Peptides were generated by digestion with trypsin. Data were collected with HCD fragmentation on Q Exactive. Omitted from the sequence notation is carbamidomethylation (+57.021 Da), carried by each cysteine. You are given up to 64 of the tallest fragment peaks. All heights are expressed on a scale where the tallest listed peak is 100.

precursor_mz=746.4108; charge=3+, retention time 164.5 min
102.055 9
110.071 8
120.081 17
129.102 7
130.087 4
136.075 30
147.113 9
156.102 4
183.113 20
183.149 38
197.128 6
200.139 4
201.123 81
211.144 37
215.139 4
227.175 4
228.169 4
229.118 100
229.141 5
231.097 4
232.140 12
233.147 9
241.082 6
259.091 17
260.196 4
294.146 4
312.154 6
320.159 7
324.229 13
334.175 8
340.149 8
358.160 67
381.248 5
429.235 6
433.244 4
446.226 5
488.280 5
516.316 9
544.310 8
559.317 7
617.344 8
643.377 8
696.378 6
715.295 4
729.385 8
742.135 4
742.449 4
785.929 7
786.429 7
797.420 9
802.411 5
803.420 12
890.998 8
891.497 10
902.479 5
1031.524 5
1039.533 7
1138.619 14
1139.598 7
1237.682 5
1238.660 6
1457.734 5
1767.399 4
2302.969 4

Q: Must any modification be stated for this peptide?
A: The answer is no.

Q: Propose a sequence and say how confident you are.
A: VEEVPLLGYVVEITHANNLK, 0.99

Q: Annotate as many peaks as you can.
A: b2 at 229.118, a2 at 201.123, b3 at 358.160, int. PL-CO at 183.149, int. PL at 211.144, imm(Y) at 136.075, int. EE at 259.091, y10 at 1138.619, int. PLL at 324.229, y16++ isotope at 891.497, y7 at 797.420, imm(E) at 102.055, y1 at 147.113, b3-H2O at 340.149, int. LGY at 334.175, y13++ at 729.385, y16++ at 890.998, int. PLLGY at 544.310, int. PLLGYV at 643.377, imm(H) at 110.071, y1-H2O at 129.102, y14++ isotope at 786.429, y5 at 559.317, y14++ at 785.929, int. GYV at 320.159, y6 at 696.378, int. VP at 197.128, int. EE-H2O at 241.082, int. PLLG at 381.248, y11 at 1237.682, y4 at 488.280, int. EE-CO at 231.097, int. LGYV at 433.244, int. LL at 227.175, y2 at 260.196, y1-NH3 at 130.087, int. IT at 215.139